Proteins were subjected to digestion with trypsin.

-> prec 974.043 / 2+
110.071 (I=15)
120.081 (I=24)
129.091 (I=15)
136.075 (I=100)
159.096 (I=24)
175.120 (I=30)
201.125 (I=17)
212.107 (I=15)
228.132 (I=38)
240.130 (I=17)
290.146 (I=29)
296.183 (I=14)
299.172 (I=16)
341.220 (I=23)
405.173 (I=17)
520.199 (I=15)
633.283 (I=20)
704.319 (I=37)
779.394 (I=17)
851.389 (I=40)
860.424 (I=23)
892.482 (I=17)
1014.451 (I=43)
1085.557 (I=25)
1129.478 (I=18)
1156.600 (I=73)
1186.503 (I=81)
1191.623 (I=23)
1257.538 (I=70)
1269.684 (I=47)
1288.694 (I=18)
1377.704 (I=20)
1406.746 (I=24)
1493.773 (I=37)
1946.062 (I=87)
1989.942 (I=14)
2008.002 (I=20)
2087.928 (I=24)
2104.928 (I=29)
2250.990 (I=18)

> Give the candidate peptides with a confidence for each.
* LNLLSHLADSFIYVVSR [99%]

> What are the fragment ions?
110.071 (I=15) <imm H>
120.081 (I=24) <imm F>
129.091 (I=15) <?>
136.075 (I=100) <imm Y>
159.096 (I=24) <?>
175.120 (I=30) <y(1)>
201.125 (I=17) <?>
212.107 (I=15) <?>
228.132 (I=38) <b(2)>
240.130 (I=17) <?>
290.146 (I=29) <?>
296.183 (I=14) <?>
299.172 (I=16) <?>
341.220 (I=23) <b(3)>
405.173 (I=17) <?>
520.199 (I=15) <?>
633.283 (I=20) <?>
704.319 (I=37) <?>
779.394 (I=17) <?>
851.389 (I=40) <?>
860.424 (I=23) <?>
892.482 (I=17) <?>
1014.451 (I=43) <?>
1085.557 (I=25) <y(9)>
1129.478 (I=18) <?>
1156.600 (I=73) <y(10)>
1186.503 (I=81) <?>
1191.623 (I=23) <?>
1257.538 (I=70) <?>
1269.684 (I=47) <y(11)>
1288.694 (I=18) <?>
1377.704 (I=20) <?>
1406.746 (I=24) <y(12)>
1493.773 (I=37) <y(13)>
1946.062 (I=87) <?>
1989.942 (I=14) <?>
2008.002 (I=20) <?>
2087.928 (I=24) <?>
2104.928 (I=29) <?>
2250.990 (I=18) <?>

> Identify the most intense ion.
Ion imm Y is the peak at m/z 136.075: the immonium ion of tyrosine.

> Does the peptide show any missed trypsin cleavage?
Zero missed sites.

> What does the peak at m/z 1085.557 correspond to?
m/z 1085.557 represents y(9), namely the last 9 residues (DSFIYVVSR), charge 1+.